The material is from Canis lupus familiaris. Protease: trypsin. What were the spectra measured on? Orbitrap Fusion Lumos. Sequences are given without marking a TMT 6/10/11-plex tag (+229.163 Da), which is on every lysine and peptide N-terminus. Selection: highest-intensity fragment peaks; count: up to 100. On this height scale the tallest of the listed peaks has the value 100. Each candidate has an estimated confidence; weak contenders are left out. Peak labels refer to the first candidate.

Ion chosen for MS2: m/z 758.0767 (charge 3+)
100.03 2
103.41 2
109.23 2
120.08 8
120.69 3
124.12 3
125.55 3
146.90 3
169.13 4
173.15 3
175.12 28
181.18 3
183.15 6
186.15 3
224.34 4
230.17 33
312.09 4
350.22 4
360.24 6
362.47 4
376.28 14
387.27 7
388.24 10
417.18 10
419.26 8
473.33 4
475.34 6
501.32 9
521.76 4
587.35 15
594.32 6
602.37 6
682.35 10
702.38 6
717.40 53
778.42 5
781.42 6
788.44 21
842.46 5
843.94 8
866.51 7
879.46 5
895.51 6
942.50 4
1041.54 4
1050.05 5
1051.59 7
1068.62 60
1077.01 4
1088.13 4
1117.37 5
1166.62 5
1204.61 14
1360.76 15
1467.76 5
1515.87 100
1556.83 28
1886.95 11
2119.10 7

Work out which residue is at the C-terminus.
R = arginine.

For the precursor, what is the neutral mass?
Neutral mass: 2271.208 Da; formula: (m/z − 1.00728) × 3.

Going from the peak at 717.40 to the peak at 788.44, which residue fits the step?
The peaks are 71.04 apart, matching alanine (A) with residue mass 71.04.

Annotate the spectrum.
[(175.12, "y1"), (387.27, "y3"), (587.35, "y5"), (702.38, "y6"), (1068.62, "y9"), (778.42, "y14++"), (388.24, "b2"), (501.32, "b3"), (602.37, "b4"), (717.40, "b5"), (788.44, "b6"), (942.50, "b8"), (1204.61, "b10"), (1051.59, "y9-NH3"), (1166.62, "y10-NH3"), (1467.76, "y13-NH3"), (360.24, "a2"), (473.33, "a3"), (417.18, "int PGFD"), (682.35, "int PLRDAE"), (120.08, "imm F"), (230.17, "cleaved tag")]

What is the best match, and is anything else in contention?
GTITDAPGFDPLRDAEVLR, probability 0.99

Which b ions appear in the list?
b2, b3, b4, b5, b6, b8 and b10.

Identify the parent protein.
Annexin (A0A8C0TV50), residues 535 to 553 (other genes whose proteins hold it: 9).

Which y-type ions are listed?
y1, y3, y5, y6, y9 and y14.

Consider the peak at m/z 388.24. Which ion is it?
m/z 388.24: b2, the first 2 residues (GT), charge 1+.